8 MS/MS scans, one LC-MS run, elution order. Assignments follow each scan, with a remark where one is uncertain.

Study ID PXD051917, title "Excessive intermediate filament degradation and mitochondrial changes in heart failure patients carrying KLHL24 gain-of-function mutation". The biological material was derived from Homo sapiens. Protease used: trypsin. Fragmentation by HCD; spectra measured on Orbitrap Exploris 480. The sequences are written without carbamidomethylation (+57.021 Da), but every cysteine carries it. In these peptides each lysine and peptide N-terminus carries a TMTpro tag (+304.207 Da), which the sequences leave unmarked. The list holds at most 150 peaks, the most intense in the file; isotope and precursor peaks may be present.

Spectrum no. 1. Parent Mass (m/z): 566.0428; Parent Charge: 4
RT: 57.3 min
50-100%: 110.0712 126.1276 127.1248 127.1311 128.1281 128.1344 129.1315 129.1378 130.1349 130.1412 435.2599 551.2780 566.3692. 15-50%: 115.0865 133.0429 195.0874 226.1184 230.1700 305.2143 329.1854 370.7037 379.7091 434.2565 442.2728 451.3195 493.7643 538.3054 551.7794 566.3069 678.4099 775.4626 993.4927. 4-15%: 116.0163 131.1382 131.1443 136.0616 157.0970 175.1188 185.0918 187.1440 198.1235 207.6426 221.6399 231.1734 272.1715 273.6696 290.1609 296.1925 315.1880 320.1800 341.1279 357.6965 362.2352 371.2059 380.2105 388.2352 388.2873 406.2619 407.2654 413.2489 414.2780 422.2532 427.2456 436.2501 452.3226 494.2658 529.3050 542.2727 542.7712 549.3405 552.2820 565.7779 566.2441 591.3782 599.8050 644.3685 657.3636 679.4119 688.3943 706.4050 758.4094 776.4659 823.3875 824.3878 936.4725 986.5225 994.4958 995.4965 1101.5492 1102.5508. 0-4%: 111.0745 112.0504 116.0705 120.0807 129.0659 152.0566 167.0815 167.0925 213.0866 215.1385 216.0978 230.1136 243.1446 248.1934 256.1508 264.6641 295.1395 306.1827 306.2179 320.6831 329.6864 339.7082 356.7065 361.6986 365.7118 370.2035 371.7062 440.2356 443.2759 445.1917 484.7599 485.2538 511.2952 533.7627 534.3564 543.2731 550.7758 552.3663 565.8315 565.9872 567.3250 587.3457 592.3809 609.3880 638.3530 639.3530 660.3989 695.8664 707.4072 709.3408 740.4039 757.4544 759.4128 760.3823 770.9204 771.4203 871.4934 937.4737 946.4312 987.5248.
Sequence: no reliable match

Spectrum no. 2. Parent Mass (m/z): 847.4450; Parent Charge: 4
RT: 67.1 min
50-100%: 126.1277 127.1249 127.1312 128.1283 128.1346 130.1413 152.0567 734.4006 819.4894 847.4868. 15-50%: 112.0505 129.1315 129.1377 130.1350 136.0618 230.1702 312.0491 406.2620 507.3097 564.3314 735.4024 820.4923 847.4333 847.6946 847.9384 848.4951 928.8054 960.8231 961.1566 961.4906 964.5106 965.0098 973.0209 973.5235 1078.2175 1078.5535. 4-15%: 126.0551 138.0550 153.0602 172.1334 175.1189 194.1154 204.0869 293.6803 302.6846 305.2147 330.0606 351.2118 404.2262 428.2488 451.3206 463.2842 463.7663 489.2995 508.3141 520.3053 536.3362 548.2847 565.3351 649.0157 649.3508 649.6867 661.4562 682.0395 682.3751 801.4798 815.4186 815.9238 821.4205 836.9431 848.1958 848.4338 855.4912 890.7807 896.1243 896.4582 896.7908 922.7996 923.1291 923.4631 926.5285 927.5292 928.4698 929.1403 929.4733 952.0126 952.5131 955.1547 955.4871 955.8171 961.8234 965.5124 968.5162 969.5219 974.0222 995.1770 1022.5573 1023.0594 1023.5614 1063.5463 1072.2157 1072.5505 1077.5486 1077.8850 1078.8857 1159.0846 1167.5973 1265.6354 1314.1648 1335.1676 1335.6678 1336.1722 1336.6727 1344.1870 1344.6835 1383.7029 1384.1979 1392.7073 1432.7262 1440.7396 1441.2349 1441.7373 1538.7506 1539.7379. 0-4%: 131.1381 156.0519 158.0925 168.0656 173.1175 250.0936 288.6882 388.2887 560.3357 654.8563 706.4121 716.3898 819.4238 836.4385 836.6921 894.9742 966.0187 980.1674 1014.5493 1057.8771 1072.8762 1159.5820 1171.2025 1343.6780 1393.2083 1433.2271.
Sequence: TTPPPGAQCEVPASPQRPSRPGALPEQTR
Match probability: 90%
Formula: C138[13C]7H237N43[15N]2O46S; Mass error: +0.7 ppm; Order not fixed by the main ion series: P5-G6, Q8-E10, P12-R17, P18-R20, P21-E26, Q27-T28
Fragment annotation: 126.1277 reporter | 127.1249 reporter | 127.1312 reporter | 128.1283 reporter | 128.1346 reporter | 129.1315 reporter | 129.1377 reporter | 130.1350 reporter | 130.1413 reporter | 131.1381 reporter | 158.0925 y_1-NH3 | 175.1189 y_1 | 305.2147 tag ion | 404.2262 y_3 | 406.2620 b_1 | 489.2995 b_2-H2O | 507.3097 b_2 | 508.3141 b_2 13C | 548.2847 internal PPPGAQ | 649.0157 y_18³⁺ | 649.3508 y_18³⁺ 13C | 649.6867 y_18³⁺ 13C2 | 654.8563 y_12²⁺ | 682.0395 y_19³⁺ | 682.3751 y_19³⁺ 13C | 836.9431 y_15-NH3²⁺ | 855.4912 b_6 | 896.1243 y_25³⁺ | 896.4582 y_25³⁺ 13C | 896.7908 y_25³⁺ 13C2 | 926.5285 b_7 | 927.5292 b_7 13C | 928.4698 y_26³⁺ | 928.8054 y_26³⁺ 13C | 929.1403 y_26³⁺ 13C2 | 929.4733 y_26³⁺ 13C3 | 960.8231 y_27³⁺ | 961.1566 y_27³⁺ 13C | 961.4906 y_27³⁺ 13C2 | 961.8234 y_27³⁺ 13C3 | 964.5106 y_18-NH3²⁺ | 965.0098 y_18-NH3²⁺ 13C | 965.5124 y_18-NH3²⁺ 13C2 | 966.0187 y_18-NH3²⁺ 13C3 | 968.5162 y_9 | 969.5219 y_9 13C | 973.0209 y_18²⁺ | 973.5235 y_18²⁺ 13C | 974.0222 y_18²⁺ 13C2 | 995.1770 b_26³⁺ | 1022.5573 y_19²⁺ | 1023.0594 y_19²⁺ 13C | 1023.5614 y_19²⁺ 13C2 | 1314.1648 b_23-NH3²⁺ | 1335.1676 y_25-NH3²⁺ | 1335.6678 y_25-NH3²⁺ 13C | 1336.1722 y_25-NH3²⁺ 13C2 | 1336.6727 y_25-NH3²⁺ 13C3 | 1383.7029 y_26-NH3²⁺ | 1384.1979 y_26-NH3²⁺ 13C | 1440.7396 y_27²⁺ | 1441.2349 y_27²⁺ 13C | 1441.7373 y_27²⁺ 13C2

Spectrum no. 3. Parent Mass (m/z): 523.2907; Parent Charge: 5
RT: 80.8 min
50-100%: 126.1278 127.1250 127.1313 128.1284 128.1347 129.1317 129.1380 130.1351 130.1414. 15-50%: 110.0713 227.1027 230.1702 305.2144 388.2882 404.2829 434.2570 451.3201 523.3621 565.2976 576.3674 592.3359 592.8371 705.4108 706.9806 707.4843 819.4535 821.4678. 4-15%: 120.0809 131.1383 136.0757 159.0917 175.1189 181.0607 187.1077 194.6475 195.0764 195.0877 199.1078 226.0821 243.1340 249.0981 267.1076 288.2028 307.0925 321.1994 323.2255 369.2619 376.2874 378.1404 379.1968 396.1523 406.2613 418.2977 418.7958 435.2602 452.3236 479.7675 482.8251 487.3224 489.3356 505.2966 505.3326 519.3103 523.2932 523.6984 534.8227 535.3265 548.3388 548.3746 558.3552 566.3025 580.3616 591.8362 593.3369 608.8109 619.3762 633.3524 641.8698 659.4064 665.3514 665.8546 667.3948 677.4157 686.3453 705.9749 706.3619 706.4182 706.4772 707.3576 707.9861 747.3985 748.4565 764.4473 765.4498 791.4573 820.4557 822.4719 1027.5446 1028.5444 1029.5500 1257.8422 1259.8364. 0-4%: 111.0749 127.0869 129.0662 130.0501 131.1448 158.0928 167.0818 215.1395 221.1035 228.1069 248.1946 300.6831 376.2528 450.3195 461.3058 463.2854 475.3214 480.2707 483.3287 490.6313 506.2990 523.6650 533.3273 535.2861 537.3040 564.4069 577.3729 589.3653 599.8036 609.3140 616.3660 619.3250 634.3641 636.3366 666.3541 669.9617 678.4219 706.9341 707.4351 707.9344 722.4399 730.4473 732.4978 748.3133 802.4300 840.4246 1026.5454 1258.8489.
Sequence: EMAKDVIEEHGPSEK with an M+1 precursor
Match probability: 99%
Formula: C95[13C]21H190N22[15N]6O36S; Order not fixed by the main ion series: none
Fragment annotation: 110.0713 imm(H) | 111.0749 imm(H) 13C | 126.1278 reporter | 127.1250 reporter | 127.1313 reporter | 128.1284 reporter | 128.1347 reporter | 129.1317 reporter | 129.1380 reporter | 130.1351 reporter | 130.1414 reporter | 131.1383 reporter | 131.1448 reporter | 305.2144 tag ion | 378.1404 internal EEH-H2O | 396.1523 internal EEH | 406.2613 a_1 | 434.2570 b_1 | 435.2602 b_1 13C | 451.3201 y_1 | 452.3236 y_1 13C | 479.7675 y_6²⁺ | 480.2707 y_6²⁺ 13C | 534.8227 b_4²⁺ | 535.2861 y_7-H2O²⁺ | 535.3265 b_4²⁺ 13C | 537.3040 a_2 | 565.2976 b_2 | 566.3025 b_2 13C | 580.3616 y_2 | 592.3359 b_5²⁺ | 592.8371 b_5²⁺ 13C | 593.3369 b_5²⁺ 13C2 | 599.8036 y_8-H2O²⁺ | 608.8109 y_8²⁺ | 609.3140 y_8²⁺ 13C | 619.3762 internal AKD | 633.3524 b_6-NH3²⁺ | 636.3366 b_3 | 641.8698 b_6²⁺ | 665.3514 y_9²⁺ | 665.8546 y_9²⁺ 13C | 666.3541 y_9²⁺ 13C2 | 667.3948 y_3 | 764.4473 y_4 | 765.4498 y_4 13C | 821.4678 y_5 | 822.4719 y_5 13C

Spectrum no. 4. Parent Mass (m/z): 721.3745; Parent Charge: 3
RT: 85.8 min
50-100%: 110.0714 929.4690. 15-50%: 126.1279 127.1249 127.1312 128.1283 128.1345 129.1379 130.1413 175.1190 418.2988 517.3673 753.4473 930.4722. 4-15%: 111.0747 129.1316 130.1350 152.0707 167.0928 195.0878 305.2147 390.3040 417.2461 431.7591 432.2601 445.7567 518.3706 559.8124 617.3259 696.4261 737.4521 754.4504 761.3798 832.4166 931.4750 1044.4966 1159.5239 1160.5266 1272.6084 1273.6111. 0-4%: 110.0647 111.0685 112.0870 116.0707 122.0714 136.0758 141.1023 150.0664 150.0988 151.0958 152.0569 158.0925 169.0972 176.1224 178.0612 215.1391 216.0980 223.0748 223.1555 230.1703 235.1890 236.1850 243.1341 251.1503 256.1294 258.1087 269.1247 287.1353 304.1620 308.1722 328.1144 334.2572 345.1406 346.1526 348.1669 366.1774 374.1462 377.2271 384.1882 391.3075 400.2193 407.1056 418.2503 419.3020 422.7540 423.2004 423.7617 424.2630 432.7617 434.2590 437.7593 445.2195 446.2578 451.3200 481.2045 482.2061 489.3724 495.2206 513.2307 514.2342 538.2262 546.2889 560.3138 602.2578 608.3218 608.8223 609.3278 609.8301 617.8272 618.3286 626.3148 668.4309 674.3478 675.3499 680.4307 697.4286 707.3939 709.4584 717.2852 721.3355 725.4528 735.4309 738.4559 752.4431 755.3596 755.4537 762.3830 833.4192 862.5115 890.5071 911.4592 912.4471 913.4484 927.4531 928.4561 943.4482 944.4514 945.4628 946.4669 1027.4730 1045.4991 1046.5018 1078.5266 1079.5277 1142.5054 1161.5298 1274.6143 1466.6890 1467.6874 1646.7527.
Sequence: IVYGH(+15.99)LDDPASQEIER
Match probability: 25%
Fragment annotation: 110.0714 imm(H) | 111.0747 imm(H) 13C | 112.0870 imm(R-NH3) | 126.1279 reporter | 127.1249 reporter | 127.1312 reporter | 128.1283 reporter | 128.1345 reporter | 129.1316 reporter | 129.1379 reporter | 130.1350 reporter | 130.1413 reporter | 136.0758 imm(Y) | 141.1023 internal PA-CO | 158.0925 y_1-NH3 | 169.0972 internal PA | 175.1190 y_1 | 176.1224 y_1 13C | 215.1391 internal EI-CO | 216.0980 internal SQ | 243.1341 internal EI | 256.1294 internal PAS | 258.1087 internal QE | 287.1353 y_2-NH3 | 304.1620 y_2 | 305.2147 tag ion | 328.1144 internal DDP | 345.1406 internal SQE | 374.1462 internal YGH(+15.99) | 384.1882 internal PASQ | 390.3040 a_1 | 391.3075 a_1 13C | 400.2193 y_3-NH3 | 417.2461 y_3 | 418.2503 y_3 13C | 418.2988 b_1 | 419.3020 b_1 13C | 445.7567 b_5²⁺ | 446.2578 b_5²⁺ 13C | 489.3724 a_2 | 513.2307 internal PASQE | 514.2342 internal PASQE 13C | 517.3673 b_2 | 518.3706 b_2 13C | 546.2889 y_4 | 559.8124 b_7²⁺ | 560.3138 b_7²⁺ 13C | 608.3218 b_8-H2O²⁺ | 608.8223 b_8-H2O²⁺ 13C | 617.3259 b_8²⁺ | 617.8272 b_8²⁺ 13C | 618.3286 b_8²⁺ 13C2 | 626.3148 internal PASQEI | 674.3478 y_5 | 675.3499 y_5 13C | 680.4307 b_3 | 709.4584 a_4 | 737.4521 b_4 | 738.4559 b_4 13C | 761.3798 y_6 | 762.3830 y_6 13C | 832.4166 y_7 | 833.4192 y_7 13C | 862.5115 a_5 | 890.5071 b_5 | 911.4592 y_8-H2O | 912.4471 y_8-NH3 | 913.4484 y_8-NH3 13C | 929.4690 y_8 | 930.4722 y_8 13C | 931.4750 y_8 13C2 | 1027.4730 y_9-NH3 | 1044.4966 y_9 | 1045.4991 y_9 13C | 1046.5018 y_9 13C2 | 1142.5054 y_10-NH3 | 1159.5239 y_10 | 1160.5266 y_10 13C | 1161.5298 y_10 13C2 | 1272.6084 y_11 | 1273.6111 y_11 13C | 1274.6143 y_11 13C2

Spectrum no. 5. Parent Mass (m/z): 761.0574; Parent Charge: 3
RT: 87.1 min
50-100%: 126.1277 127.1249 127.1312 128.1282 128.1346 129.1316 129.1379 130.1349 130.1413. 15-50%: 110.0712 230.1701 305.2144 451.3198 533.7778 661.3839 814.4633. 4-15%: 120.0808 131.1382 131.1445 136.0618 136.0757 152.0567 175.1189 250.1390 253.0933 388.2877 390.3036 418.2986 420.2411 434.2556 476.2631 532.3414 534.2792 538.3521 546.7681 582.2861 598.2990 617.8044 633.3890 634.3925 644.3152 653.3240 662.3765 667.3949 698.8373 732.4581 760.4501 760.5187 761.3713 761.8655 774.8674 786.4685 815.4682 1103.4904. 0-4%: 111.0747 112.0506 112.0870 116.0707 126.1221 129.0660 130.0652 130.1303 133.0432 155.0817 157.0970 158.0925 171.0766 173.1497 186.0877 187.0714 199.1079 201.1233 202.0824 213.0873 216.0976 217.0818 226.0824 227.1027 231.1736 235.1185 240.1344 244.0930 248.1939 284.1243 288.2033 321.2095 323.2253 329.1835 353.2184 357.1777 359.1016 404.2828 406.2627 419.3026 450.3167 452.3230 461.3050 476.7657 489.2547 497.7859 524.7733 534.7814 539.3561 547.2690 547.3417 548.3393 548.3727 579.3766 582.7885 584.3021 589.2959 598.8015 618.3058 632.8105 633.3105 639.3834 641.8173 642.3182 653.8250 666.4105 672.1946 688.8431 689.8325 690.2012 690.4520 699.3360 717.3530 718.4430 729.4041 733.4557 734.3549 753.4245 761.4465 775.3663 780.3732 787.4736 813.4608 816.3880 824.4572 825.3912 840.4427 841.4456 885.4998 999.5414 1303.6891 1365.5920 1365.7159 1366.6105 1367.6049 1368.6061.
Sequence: no peptide assigned

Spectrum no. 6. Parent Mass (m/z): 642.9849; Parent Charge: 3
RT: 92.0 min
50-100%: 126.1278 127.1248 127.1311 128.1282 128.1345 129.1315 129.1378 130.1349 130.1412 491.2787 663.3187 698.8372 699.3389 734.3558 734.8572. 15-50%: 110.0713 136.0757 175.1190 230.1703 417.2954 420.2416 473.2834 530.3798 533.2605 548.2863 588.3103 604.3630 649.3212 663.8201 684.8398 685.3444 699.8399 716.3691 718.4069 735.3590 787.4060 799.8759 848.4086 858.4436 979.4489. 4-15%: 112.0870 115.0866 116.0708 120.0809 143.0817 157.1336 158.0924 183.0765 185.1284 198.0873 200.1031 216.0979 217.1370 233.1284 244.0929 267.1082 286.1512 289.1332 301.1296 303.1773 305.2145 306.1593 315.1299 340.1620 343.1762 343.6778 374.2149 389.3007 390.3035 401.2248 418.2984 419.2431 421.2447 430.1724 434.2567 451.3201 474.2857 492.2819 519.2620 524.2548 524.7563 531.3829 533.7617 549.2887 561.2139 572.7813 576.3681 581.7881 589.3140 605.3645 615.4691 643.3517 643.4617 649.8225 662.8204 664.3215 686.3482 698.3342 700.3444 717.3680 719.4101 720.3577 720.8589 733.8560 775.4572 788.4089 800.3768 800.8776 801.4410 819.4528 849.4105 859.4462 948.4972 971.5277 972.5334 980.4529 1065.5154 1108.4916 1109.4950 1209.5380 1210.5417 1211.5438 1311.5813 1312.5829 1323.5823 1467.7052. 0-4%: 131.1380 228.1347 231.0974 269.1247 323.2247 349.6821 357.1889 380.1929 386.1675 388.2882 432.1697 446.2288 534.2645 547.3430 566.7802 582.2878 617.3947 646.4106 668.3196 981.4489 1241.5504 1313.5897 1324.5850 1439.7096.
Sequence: N(+0.98)AINTEMYHEIMR
Match probability: 99%
Formula: C76[13C]7H132N20[15N]2O26S2; Mass error: +1.5 ppm; Order not fixed by the main ion series: none
Fragment annotation: 110.0713 imm(H) | 112.0870 imm(R-NH3) | 126.1278 reporter | 127.1248 reporter | 127.1311 reporter | 128.1282 reporter | 128.1345 reporter | 129.1315 reporter | 129.1378 reporter | 130.1349 reporter | 130.1412 reporter | 131.1380 reporter | 136.0757 imm(Y) | 158.0924 y_1-NH3 | 175.1190 y_1 | 289.1332 y_2-NH3 | 305.2145 tag ion | 306.1593 y_2 | 343.1762 y_5²⁺ | 343.6778 y_5²⁺ 13C | 380.1929 internal HEI | 419.2431 y_3 | 420.2416 b_1 | 421.2447 b_1 13C | 430.1724 internal YHE | 432.1697 internal MYH | 491.2787 b_2 | 492.2819 b_2 13C | 548.2863 y_4 | 549.2887 y_4 13C | 561.2139 internal EMYH | 576.3681 a_3 | 604.3630 b_3 | 605.3645 b_3 13C | 668.3196 y_5-NH3 | 685.3444 y_5 | 686.3482 y_5 13C | 718.4069 b_4 | 719.4101 b_4 13C | 801.4410 b_5-H2O | 819.4528 b_5 | 848.4086 y_6 | 849.4105 y_6 13C | 948.4972 b_6 | 979.4489 y_7 | 980.4529 y_7 13C | 981.4489 y_7 13C2 | 1108.4916 y_8 | 1109.4950 y_8 13C | 1209.5380 y_9 | 1210.5417 y_9 13C | 1211.5438 y_9 13C2 | 1323.5823 y_10 | 1324.5850 y_10 13C

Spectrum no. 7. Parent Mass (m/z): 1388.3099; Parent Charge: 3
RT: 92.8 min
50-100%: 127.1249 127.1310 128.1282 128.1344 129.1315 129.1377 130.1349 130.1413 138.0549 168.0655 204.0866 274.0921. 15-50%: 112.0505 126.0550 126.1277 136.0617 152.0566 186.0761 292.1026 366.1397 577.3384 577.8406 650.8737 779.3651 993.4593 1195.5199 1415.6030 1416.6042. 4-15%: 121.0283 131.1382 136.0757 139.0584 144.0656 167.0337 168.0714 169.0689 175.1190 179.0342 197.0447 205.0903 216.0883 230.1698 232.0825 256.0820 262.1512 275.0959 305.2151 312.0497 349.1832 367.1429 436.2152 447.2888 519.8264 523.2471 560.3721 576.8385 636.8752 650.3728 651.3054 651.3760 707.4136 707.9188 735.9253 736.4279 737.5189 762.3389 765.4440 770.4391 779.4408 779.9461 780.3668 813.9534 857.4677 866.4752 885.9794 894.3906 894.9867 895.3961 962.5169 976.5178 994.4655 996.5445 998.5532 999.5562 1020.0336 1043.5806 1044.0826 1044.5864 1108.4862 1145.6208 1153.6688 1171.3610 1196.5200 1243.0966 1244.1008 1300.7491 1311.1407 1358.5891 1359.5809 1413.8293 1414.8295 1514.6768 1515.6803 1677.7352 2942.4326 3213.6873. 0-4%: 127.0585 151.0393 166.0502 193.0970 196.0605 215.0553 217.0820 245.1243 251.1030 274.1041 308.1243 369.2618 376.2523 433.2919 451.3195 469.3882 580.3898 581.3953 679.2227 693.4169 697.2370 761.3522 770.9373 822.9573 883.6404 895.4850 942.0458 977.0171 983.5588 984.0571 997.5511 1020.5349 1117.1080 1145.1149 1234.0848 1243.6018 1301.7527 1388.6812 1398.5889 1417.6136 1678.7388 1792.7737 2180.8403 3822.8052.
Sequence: KATEDFLGSSSGYSSEDDYVGYSDVDQQSSSSR with an M+1 precursor
Match probability: 99%
Formula: C163[13C]14H267N41[15N]4O70; Order not fixed by the main ion series: A2-E4, S15-D17
Fragment annotation: 126.1277 reporter | 127.1249 reporter | 127.1310 reporter | 128.1282 reporter | 128.1344 reporter | 129.1315 reporter | 129.1377 reporter | 130.1349 reporter | 130.1413 reporter | 131.1382 reporter | 136.0757 imm(Y) | 175.1190 y_1 | 245.1243 y_2-NH3 | 262.1512 y_2 | 305.2151 tag ion | 308.1243 internal SGY | 349.1832 y_3 | 369.2618 b_1²⁺ | 436.2152 y_4 | 519.8264 b_4²⁺ | 523.2471 y_5 | 577.3384 b_5²⁺ | 577.8406 b_5²⁺ 13C | 650.8737 b_6²⁺ | 651.3054 y_6 | 651.3760 b_6²⁺ 13C | 707.4136 b_7²⁺ | 707.9188 b_7²⁺ 13C | 735.9253 b_8²⁺ | 736.4279 b_8²⁺ 13C | 737.5189 b_1 | 761.3522 y_7-H2O | 762.3389 y_7-NH3 | 770.4391 b_9-H2O²⁺ | 770.9373 b_9-H2O²⁺ 13C | 779.3651 y_7 | 779.4408 b_9²⁺ | 779.9461 b_9²⁺ 13C | 780.3668 y_7 13C | 813.9534 b_10-H2O²⁺ | 822.9573 b_10²⁺ | 857.4677 b_11-H2O²⁺ | 866.4752 b_11²⁺ | 885.9794 b_12-H2O²⁺ | 894.3906 y_8 | 894.9867 b_12²⁺ | 895.3961 y_8 13C | 895.4850 b_12²⁺ 13C | 976.5178 b_13²⁺ | 977.0171 b_13²⁺ 13C | 993.4593 y_9 | 994.4655 y_9 13C | 1020.0336 b_14²⁺ | 1020.5349 b_14²⁺ 13C | 1108.4862 y_10 | 1153.6688 b_5 | 1195.5199 y_11 | 1196.5200 y_11 13C | 1234.0848 b_18-H2O²⁺ | 1243.0966 b_18²⁺ | 1243.6018 b_18²⁺ 13C | 1244.1008 b_18²⁺ 13C2 | 1300.7491 b_6 | 1301.7527 b_6 13C | 1358.5891 y_12 | 1359.5809 y_12 13C | 1398.5889 y_13-NH3 | 1413.8293 b_7 | 1414.8295 b_7 13C | 1415.6030 y_13 | 1416.6042 y_13 13C | 1417.6136 y_13 13C2 | 1514.6768 y_14 | 1515.6803 y_14 13C | 1677.7352 y_15 | 1678.7388 y_15 13C | 1792.7737 y_16

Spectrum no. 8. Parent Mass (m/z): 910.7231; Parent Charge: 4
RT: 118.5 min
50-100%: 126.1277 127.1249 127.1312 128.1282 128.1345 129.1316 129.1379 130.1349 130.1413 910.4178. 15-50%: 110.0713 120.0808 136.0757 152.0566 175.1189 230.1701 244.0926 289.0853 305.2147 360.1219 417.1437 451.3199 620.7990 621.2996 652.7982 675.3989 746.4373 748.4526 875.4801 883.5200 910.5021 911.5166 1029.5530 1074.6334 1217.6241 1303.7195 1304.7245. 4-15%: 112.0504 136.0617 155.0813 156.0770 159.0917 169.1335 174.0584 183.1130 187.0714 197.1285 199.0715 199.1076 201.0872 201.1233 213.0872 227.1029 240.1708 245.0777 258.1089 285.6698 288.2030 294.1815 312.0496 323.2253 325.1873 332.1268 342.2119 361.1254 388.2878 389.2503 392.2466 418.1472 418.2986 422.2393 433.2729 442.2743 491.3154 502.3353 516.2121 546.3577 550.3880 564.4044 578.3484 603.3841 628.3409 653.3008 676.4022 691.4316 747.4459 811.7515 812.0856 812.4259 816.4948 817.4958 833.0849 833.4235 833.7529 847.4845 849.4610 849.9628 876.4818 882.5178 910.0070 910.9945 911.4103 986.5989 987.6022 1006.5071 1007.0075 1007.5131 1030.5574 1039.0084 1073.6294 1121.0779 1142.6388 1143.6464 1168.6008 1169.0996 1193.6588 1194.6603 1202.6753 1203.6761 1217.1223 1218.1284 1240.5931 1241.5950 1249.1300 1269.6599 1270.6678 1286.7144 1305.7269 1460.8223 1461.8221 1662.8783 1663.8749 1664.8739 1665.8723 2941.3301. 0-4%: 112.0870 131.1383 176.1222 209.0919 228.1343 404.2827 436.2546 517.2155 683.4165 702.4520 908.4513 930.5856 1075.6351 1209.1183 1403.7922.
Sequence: QLEAEPGLPPVQPVFITVDPERDDVEAM(+15.99)AR with an M+1 precursor
Match probability: 80%
Other possibilities: QLEAEPGLPPVQPVFITVDP(+15.99)ERDDVEAMAR with an M+1 precursor, probability 10%
Fragment annotation for the leading candidate: 112.0870 imm(R-NH3) | 120.0808 imm(F) | 126.1277 reporter | 127.1249 reporter | 127.1312 reporter | 128.1282 reporter | 128.1345 reporter | 129.1316 reporter | 129.1379 reporter | 130.1349 reporter | 130.1413 reporter | 131.1383 reporter | 175.1189 y_1 | 176.1222 y_1 13C | 305.2147 tag ion | 433.2729 b_1 | 546.3577 b_2 | 620.7990 y_11-CH4SO²⁺ | 621.2996 y_11-CH4SO²⁺ 13C | 628.3409 y_6-CH4SO | 652.7982 y_11²⁺ | 653.3008 y_11²⁺ 13C | 675.3989 b_3 | 676.4022 b_3 13C | 746.4373 b_4 | 747.4459 b_4 13C | 833.0849 y_22³⁺ | 833.4235 y_22³⁺ 13C | 833.7529 y_22³⁺ 13C2 | 847.4845 a_5 | 875.4801 b_5 | 876.4818 b_5 13C | 1029.5530 b_7 | 1030.5574 b_7 13C | 1142.6388 b_8 | 1143.6464 b_8 13C | 1217.1223 y_22-CH4SO²⁺ | 1217.6241 y_22-CH4SO²⁺ 13C | 1218.1284 y_22-CH4SO²⁺ 13C2 | 1240.5931 y_11-CH4SO | 1241.5950 y_11-CH4SO 13C | 1249.1300 y_22²⁺